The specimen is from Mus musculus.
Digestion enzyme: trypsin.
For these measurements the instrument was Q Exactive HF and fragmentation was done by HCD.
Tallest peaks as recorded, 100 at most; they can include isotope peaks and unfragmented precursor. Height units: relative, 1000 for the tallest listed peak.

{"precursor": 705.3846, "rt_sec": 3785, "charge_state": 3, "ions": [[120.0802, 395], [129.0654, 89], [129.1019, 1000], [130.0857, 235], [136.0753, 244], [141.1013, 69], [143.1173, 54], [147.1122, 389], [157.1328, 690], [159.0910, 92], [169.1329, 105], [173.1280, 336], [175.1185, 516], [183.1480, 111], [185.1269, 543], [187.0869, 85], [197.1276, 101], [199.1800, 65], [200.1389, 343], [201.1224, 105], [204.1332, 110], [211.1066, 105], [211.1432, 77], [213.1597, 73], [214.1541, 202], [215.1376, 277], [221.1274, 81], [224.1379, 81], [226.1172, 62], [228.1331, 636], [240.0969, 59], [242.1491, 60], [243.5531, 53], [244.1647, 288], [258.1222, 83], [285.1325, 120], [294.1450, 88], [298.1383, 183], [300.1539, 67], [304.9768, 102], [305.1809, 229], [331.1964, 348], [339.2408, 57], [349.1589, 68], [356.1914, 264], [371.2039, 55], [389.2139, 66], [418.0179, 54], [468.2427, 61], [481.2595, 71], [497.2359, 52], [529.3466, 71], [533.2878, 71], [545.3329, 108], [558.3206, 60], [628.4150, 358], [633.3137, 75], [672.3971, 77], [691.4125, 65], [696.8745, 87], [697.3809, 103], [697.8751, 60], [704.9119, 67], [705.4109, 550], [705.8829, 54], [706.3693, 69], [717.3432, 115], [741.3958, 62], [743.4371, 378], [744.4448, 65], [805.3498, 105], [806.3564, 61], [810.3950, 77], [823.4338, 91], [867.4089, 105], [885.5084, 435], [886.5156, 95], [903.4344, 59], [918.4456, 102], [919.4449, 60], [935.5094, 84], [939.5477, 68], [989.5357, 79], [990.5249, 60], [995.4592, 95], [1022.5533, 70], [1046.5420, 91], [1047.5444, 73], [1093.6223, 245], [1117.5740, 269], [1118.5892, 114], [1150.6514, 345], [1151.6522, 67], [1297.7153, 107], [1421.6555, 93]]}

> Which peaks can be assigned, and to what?
y1 +R = 175.1185, y4 +ILQ = 529.3466, y5 +V = 628.4150, y6 +N(+0.98) = 743.4371, y8 +PV = 939.5477, y10 +PG = 1093.6223, y11 +G = 1150.6514, y12 +F = 1297.7153, y15^2+ +PNH = 823.4338, b2 +VQ = 228.1331, b3 +Q = 356.1914, y17-NH3^2+ = 935.5094, b2-NH3 = 211.1066, a2 = 200.1389, int(PNH) = 349.1589, imm. F = 120.0802, y6 isotope = 744.4448, y11 isotope = 1151.6522

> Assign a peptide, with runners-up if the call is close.
VQQLPNHFGPGPVN(+0.98)VILQR 99%

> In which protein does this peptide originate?
Scm polycomb group protein like 2 (Scml2, B1AVB3), residues 756 to 774.